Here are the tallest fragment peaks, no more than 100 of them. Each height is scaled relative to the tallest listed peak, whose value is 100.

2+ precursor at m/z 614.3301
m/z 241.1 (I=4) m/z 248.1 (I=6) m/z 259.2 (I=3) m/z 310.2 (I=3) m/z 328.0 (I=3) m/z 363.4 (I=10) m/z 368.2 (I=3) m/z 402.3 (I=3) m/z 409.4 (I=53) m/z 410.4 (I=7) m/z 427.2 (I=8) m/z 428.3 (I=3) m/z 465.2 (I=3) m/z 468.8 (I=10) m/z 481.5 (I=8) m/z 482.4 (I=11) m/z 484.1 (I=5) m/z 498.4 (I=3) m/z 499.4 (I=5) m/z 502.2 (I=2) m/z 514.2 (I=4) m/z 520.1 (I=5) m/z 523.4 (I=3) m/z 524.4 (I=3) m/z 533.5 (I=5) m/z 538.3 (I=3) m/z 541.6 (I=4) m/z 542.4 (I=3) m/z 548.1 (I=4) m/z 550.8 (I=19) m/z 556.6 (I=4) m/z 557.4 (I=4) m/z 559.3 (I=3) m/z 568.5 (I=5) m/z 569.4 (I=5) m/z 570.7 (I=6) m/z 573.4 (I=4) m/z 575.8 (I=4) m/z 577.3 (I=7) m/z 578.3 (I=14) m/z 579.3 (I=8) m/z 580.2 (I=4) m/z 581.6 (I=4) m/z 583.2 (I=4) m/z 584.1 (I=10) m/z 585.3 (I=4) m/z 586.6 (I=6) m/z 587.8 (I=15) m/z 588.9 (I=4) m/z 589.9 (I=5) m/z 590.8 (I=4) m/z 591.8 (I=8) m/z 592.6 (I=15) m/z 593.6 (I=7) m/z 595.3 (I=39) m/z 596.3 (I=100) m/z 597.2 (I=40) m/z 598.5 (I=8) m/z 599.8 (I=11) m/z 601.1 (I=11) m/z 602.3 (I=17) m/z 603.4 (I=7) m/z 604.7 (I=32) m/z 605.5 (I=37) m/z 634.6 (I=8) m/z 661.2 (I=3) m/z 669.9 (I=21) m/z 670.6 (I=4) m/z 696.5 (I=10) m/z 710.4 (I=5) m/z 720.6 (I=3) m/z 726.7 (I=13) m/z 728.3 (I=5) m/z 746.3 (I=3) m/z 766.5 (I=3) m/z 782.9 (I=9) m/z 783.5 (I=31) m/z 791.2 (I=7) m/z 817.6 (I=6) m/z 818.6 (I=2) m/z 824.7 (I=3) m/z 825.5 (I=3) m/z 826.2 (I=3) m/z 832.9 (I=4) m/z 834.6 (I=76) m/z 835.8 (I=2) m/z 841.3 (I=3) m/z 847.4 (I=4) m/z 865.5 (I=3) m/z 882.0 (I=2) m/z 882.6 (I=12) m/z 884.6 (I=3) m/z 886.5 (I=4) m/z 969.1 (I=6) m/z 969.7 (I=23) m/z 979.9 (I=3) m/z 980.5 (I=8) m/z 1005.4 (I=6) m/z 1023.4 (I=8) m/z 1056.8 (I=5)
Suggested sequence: NGSSVSTILDTK[Label:13C(6)] 0.99
Monoisotopic mass: 1226.6450 Da; Error: +0.5 ppm; Share of listed intensity explained: 19%; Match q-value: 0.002; Protein: MICOS complex subunit MIC10 (MIC10, Q96VH5); Protein's organism: Saccharomyces cerevisiae; Neutral mass: 1226.646 Da; Order taken from the database: N1-S3, L9-K12
Peak labels:
482.4,y4
595.3,y5
696.5,y6
783.5,y7
882.6,y8
969.7,y9
259.2,b3
766.5,y7-NH3
241.1,b3-H2O
427.2,b5-H2O
605.5,parent-H2O++

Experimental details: Source species: Saccharomyces cerevisiae. Digestion was done with trypsin. For these measurements the instrument was LTQ Orbitrap. Fragment masses are of low resolution, good to about 0.5 m/z.